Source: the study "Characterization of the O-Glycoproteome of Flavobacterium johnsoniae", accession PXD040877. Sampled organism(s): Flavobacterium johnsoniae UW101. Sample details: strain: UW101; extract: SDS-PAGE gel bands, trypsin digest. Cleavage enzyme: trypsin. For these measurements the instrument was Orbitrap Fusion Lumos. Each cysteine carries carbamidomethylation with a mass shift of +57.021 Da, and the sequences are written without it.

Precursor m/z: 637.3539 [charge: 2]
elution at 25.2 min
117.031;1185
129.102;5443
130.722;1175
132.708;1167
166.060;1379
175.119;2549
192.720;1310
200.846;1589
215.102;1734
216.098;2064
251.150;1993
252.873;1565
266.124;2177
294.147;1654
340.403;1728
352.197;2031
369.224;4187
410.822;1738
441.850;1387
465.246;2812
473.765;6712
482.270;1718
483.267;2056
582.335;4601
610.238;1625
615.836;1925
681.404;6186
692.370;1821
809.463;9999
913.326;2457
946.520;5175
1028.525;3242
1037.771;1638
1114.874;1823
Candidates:
1. [+26.0157]-STIHQVVNPPR (85%)
Modified residues: an acetaldehyde adduct on the N-terminus
Cleavages seen: 8 of 10
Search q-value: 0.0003
Precursor neutral mass: 1272.693 Da
Order not shown by the fragments: S1-T2
Annotation: 175.119: y1; 215.102: b2; 251.150: internal-IH; 266.124: internal-HQ; 352.197: y3-NH3; 369.224: y3; 465.246: b4; 473.765: y8++; 483.267: y4; 582.335: y5; 681.404: y6; 692.370: b6; 809.463: y7; 946.520: y8